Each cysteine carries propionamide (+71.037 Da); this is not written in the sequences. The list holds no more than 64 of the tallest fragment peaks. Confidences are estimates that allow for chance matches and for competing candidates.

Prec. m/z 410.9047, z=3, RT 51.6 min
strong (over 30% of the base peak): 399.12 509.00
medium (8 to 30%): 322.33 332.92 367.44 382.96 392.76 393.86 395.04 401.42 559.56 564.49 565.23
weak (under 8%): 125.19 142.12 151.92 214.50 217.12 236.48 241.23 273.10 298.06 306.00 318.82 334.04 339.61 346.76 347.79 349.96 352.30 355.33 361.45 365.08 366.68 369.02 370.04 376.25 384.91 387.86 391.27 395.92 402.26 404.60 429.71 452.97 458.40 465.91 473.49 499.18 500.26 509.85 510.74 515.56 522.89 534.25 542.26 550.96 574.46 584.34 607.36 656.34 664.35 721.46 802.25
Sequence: LTTLEEVAAKR 90%
Modifications: none | Elemental formula: C53H95N15O18 | Monoisotopic mass: 1229.6980 Da | Explained intensity: 26% | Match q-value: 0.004 | Source protein: Small ribosomal subunit protein uS5 (rpsE, A0A4P9CAI4) | Protein positions: 149-159 | Protein's organism: Eubacterium maltosivorans | Measured neutral mass: 1229.692 Da | Order not shown by the fragments: T3-R11
Matched peaks:
- y9++, 509.00
- y10++, 559.56
- y7-H2O++, 392.76
- y10-H2O+++, 367.44
- a4 or y7++, 401.42

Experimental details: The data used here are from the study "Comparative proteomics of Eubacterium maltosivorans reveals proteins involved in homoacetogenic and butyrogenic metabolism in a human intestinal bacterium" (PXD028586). This one is from Eubacterium maltosivorans. The proteins had been digested by trypsin. The fragmentation method was CID, and the measurements were made on LTQ Orbitrap. Fragment masses are of low resolution, good to about 0.5 m/z.